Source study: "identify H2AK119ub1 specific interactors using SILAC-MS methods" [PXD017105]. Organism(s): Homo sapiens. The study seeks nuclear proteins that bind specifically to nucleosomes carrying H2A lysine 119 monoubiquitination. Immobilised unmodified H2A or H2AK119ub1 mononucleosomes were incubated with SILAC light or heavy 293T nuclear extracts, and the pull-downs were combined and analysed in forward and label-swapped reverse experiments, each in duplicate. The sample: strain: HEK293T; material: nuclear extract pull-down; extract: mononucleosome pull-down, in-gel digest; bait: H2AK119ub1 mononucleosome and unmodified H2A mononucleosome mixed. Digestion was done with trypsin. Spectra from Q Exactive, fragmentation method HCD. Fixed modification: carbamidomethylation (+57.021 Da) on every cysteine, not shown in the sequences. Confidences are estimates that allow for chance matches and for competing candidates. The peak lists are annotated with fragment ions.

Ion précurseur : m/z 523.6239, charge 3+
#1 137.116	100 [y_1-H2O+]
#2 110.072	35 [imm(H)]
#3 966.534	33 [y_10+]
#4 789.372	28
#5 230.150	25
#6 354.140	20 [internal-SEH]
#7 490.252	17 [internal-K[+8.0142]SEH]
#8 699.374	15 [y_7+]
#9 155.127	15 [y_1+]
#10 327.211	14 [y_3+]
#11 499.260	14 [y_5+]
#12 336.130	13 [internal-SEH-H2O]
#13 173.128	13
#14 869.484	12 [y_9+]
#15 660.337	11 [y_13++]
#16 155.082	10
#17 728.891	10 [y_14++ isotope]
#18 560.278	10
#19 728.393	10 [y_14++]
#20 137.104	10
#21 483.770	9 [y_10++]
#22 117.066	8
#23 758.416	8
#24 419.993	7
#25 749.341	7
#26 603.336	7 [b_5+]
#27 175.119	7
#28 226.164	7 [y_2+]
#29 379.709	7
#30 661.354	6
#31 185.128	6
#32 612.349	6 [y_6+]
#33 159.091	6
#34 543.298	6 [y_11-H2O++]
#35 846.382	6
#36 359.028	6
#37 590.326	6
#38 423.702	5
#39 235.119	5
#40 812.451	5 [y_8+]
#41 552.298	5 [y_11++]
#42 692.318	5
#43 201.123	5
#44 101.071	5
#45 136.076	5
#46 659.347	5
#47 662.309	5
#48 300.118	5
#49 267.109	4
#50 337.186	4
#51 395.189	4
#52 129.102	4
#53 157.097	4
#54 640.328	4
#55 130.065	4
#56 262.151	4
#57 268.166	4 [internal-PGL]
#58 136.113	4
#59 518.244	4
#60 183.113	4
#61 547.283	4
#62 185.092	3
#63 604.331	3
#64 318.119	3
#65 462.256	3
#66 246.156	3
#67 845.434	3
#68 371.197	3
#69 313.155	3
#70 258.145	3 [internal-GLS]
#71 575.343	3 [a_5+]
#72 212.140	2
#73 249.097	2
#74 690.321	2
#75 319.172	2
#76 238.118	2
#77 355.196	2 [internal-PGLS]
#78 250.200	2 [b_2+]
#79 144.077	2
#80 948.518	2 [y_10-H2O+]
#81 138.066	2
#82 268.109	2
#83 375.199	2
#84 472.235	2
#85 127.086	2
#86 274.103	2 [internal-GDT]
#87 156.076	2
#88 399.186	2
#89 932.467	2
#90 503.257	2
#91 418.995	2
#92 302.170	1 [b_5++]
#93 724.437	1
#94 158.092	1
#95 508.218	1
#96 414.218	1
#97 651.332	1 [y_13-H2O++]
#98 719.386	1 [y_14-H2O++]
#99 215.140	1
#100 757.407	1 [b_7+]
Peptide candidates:
* IK[+8.0142]SEHPGLSIGDTAK[+8.0142]: 99%
Molecular formula: C55[13C]12H113N15[15N]4O23
Share of listed intensity explained: 54%
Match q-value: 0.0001
Protein: High mobility group protein B2 (HMGB2, P26583)
Residues: 113-127
Observed mass: 1567.850 Da
Order not fixed by the main ion series: S3-E4, G11-D12